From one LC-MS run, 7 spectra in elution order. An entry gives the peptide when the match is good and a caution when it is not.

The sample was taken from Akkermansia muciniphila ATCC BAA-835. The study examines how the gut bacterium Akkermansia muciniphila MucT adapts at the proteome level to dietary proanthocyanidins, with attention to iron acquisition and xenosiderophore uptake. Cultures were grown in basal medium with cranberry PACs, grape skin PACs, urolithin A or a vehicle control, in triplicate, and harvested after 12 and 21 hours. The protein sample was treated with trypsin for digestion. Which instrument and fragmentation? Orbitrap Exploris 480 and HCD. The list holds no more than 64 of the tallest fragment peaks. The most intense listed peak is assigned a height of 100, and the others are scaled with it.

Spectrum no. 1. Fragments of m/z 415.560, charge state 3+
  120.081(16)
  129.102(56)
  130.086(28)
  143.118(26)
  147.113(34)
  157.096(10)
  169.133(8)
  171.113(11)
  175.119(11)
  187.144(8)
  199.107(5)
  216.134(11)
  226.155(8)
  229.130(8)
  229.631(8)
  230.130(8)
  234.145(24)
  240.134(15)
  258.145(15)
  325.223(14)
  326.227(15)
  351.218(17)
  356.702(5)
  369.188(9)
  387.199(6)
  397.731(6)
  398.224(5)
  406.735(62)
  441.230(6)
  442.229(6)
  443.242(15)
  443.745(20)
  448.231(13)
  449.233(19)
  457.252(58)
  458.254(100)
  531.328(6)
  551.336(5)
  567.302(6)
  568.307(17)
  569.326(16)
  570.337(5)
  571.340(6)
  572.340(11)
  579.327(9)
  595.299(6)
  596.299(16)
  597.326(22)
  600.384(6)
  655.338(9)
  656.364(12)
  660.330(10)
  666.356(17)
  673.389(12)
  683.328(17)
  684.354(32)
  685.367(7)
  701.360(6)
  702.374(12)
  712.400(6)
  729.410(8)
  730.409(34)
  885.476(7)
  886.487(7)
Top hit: AVSTPKENIER as its M+1 isotope
ID confidence: 55%
Observed mass: 1243.658 Da (M+1 peak)
Labelled peaks: {"143.118": "a2", "171.113": "b2", "175.119": "y1", "240.134": "b3-H2O", "258.145": "b3", "443.242": "y7++", "443.745": "y7++ isotope", "660.330": "y5", "885.476": "y7"}

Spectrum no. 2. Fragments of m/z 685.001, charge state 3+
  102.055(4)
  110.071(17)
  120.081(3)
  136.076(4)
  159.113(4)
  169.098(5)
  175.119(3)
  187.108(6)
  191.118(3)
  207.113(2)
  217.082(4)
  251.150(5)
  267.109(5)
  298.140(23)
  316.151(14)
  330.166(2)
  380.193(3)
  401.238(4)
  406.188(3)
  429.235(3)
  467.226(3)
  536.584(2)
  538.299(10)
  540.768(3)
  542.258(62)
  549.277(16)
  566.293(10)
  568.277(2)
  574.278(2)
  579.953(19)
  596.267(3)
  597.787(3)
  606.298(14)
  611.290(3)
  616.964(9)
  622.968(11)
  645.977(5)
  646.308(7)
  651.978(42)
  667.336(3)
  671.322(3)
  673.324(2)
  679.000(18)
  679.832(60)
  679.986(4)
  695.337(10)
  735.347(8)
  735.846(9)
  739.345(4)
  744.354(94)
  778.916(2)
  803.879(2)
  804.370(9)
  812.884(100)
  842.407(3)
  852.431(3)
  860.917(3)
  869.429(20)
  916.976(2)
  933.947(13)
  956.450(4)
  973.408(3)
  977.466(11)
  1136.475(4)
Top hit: VSELHEFNPMLGHRGC[+71.0371]R
ID confidence: 70%
Observed mass: 2051.981 Da
Labelled peaks: {"102.055": "immonium E", "110.071": "immonium H", "120.081": "immonium F", "159.113": "a2", "169.098": "b2-H2O", "175.119": "y1", "187.108": "b2", "217.082": "int. SE", "251.150": "int. LH", "267.109": "int. HE", "298.140": "b3-H2O", "316.151": "b3", "330.166": "int. SEL", "380.193": "int. ELH", "401.238": "a4", "406.188": "y3", "429.235": "b4", "467.226": "int. SELH", "538.299": "a5", "540.768": "y9-NH3++", "549.277": "y9++", "566.293": "b5", "579.953": "y14+++", "597.787": "y10-NH3++", "606.298": "y10++", "622.968": "y15+++", "651.978": "y16+++", "671.322": "y11-NH3++", "679.000": "precursor-H2O+++", "679.832": "y11++", "695.337": "b6", "735.347": "y12-H2O++", "735.846": "y12-NH3++", "739.345": "y6-NH3", "744.354": "y12++", "803.879": "y13-H2O++", "804.370": "y13-NH3++", "812.884": "y13++", "842.407": "b7", "852.431": "y7-NH3", "860.917": "y14-NH3++", "869.429": "y14++", "933.947": "y15++", "956.450": "b8", "977.466": "y16++"}

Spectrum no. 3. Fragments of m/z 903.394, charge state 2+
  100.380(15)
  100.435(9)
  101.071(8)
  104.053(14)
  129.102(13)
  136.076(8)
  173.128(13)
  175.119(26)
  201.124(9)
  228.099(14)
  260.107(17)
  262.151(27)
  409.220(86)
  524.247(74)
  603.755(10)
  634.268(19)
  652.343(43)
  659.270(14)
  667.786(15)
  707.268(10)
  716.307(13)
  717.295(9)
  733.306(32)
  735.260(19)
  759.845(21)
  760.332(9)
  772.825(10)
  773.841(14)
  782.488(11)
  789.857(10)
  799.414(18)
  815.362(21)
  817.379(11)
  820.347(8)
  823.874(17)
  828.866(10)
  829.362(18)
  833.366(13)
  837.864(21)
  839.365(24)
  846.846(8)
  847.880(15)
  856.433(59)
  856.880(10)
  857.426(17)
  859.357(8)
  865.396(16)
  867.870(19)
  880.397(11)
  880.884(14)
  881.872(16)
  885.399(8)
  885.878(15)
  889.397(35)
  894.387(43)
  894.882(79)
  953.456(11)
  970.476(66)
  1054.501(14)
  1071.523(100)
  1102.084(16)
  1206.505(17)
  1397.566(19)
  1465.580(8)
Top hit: ACS[-18.0106]IM[+15.9949]QCTNGFKDFSR
ID confidence: 60%
Observed mass: 1804.773 Da
Labelled peaks: {"101.071": "immonium Q", "104.053": "immonium M", "175.119": "y1", "262.151": "y2", "409.220": "y3", "524.247": "y4", "652.343": "y5", "707.268": "a7", "716.307": "y12-H2O++", "735.260": "b7", "772.825": "b14++", "799.414": "y6", "856.433": "y7", "859.357": "y15-NH3++", "867.870": "y15++", "894.387": "precursor-H2O++", "894.882": "precursor-NH3++", "953.456": "y8-NH3", "970.476": "y8", "1054.501": "y9-NH3", "1071.523": "y9", "1397.566": "b13"}

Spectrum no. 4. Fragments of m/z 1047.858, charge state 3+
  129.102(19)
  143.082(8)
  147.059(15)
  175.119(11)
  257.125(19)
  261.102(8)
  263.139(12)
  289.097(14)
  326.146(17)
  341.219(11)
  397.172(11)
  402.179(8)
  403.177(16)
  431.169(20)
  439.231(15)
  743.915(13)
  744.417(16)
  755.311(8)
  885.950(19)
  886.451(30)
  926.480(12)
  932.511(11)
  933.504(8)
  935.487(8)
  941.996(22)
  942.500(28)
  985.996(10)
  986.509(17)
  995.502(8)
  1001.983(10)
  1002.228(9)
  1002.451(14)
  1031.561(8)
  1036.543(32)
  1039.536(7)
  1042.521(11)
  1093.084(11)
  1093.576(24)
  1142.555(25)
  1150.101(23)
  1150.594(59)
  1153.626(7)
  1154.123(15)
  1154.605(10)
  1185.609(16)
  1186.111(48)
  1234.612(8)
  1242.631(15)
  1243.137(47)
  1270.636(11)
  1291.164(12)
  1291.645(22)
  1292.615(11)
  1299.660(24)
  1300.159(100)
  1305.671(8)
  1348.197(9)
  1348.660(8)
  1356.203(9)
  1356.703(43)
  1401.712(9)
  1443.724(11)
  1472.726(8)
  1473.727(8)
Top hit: AANC[+71.0371]LNNANITTVGQLAMKSESEMLKYR
ID confidence: 90%
Intensity explained: 41%; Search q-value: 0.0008; Taxon: Akkermansia muciniphila; Observed mass: 3140.552 Da; Order not shown by the fragments: G14-L16, S20-E21, S22-Y27
Labelled peaks: {"143.082": "b2", "175.119": "y1", "257.125": "b3", "402.179": "int. NC[+71.0371]L", "403.177": "a4", "431.169": "b4", "755.311": "b7-NH3", "885.950": "y15++", "886.451": "y15++ isotope", "926.480": "y7", "935.487": "y16++", "985.996": "y17++", "1036.543": "y18++", "1093.084": "y19++", "1093.576": "y19++ isotope", "1142.555": "y9", "1150.101": "y20++", "1150.594": "y20++ isotope", "1185.609": "y21++", "1242.631": "y22++", "1270.636": "y10", "1291.164": "y23-NH3++", "1299.660": "y23++", "1356.203": "y24++", "1401.712": "y11", "1472.726": "y12", "1473.727": "y12 isotope"}

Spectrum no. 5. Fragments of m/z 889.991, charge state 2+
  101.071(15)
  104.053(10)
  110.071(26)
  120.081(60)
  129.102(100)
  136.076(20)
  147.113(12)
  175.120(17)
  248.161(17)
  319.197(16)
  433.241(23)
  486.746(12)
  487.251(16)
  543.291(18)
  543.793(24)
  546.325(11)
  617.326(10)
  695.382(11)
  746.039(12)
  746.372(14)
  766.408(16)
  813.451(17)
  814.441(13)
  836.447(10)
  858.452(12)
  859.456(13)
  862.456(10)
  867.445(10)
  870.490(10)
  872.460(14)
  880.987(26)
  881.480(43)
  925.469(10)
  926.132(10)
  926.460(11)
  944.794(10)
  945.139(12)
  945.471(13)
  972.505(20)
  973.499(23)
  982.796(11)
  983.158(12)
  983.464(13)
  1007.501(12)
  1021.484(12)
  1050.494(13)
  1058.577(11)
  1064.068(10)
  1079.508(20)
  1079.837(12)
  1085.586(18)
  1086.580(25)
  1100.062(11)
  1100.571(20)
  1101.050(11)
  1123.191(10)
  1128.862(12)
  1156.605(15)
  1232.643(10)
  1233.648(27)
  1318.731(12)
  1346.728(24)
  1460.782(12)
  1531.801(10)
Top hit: RPAAEAVYNLFINATK as its M+1 isotope
ID confidence: 99%
Intensity explained: 41%; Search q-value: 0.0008; Taxon: Akkermansia muciniphila; Observed mass: 1777.967 Da (M+1 peak); Order not shown by the fragments: R1-V7
Labelled peaks: {"120.081": "immonium F", "129.102": "y1-H2O", "136.076": "immonium Y", "147.113": "y1", "248.161": "y2", "319.197": "y3", "433.241": "y4", "486.746": "b9++", "487.251": "b9++ isotope", "543.291": "b10++", "543.793": "b10++ isotope", "546.325": "y5", "695.382": "b7", "858.452": "b8", "859.456": "b8 isotope", "1085.586": "b10", "1086.580": "b10 isotope", "1232.643": "b11", "1233.648": "b11 isotope"}

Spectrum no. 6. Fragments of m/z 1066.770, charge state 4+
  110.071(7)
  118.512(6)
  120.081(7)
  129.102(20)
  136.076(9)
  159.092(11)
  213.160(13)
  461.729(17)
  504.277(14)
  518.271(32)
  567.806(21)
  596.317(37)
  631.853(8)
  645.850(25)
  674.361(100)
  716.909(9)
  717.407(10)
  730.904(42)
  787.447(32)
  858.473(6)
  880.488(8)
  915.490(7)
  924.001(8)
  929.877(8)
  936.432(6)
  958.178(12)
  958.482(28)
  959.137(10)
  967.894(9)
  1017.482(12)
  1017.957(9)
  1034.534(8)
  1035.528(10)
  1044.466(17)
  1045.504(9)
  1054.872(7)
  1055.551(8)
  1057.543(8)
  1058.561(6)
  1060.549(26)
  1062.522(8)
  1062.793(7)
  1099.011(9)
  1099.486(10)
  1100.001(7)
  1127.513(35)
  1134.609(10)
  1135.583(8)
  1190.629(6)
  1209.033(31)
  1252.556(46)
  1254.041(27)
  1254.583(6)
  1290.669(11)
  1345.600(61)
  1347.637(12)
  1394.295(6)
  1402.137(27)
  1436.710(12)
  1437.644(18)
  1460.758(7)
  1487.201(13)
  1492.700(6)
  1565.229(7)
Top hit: SAHDLRQNLVGVGILWSYGYYNQIRAEDGSMATQYMR as its M+1 isotope
ID confidence: 90%
Intensity explained: 61%; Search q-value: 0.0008; Taxon: Akkermansia muciniphila; Observed mass: 4263.051 Da (M+1 peak); Order not shown by the fragments: S1-N8, G19-D28, G29-R37
Labelled peaks: {"110.071": "immonium H", "136.076": "immonium Y", "159.092": "immonium W", "213.160": "int. LV", "461.729": "b8++", "518.271": "b9++", "567.806": "b10++", "596.317": "b11++", "645.850": "b12++", "674.361": "b13++", "730.904": "b14++", "787.447": "b15++", "880.488": "b16++", "915.490": "b17-NH3++", "924.001": "b17++", "1035.528": "b9", "1044.466": "y9", "1127.513": "y19++", "1134.609": "b10", "1209.033": "y20++", "1252.556": "y21++", "1345.600": "y22++", "1402.137": "y23++", "1487.201": "y25++", "1565.229": "y27++"}

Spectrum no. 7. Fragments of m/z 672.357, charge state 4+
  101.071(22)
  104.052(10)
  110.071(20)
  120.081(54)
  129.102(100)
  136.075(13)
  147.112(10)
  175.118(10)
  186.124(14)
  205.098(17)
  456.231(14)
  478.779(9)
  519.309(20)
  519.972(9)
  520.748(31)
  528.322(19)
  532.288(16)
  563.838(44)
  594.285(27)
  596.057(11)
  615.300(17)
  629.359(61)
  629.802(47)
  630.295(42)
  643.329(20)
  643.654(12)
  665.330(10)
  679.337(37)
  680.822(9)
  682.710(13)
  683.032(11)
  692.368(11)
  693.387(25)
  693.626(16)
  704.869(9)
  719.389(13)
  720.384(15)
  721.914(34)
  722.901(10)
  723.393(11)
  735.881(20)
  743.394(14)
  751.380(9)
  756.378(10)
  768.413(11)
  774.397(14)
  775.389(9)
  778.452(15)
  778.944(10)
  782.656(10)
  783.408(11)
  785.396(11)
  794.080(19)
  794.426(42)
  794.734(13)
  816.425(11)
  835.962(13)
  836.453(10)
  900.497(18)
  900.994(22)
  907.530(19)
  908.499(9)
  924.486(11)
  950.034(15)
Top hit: FGTPDSRQFIQGAEMILYKDLQK as its M+1 isotope
ID confidence: 35%
Observed mass: 2685.399 Da (M+1 peak)
Labelled peaks: {"101.071": "immonium Q", "104.052": "immonium M", "120.081": "immonium F", "129.102": "y1-H2O", "136.075": "immonium Y", "147.112": "y1", "205.098": "b2", "704.869": "y12++", "723.393": "y18+++", "794.080": "y20+++", "794.426": "y6", "907.530": "y7"}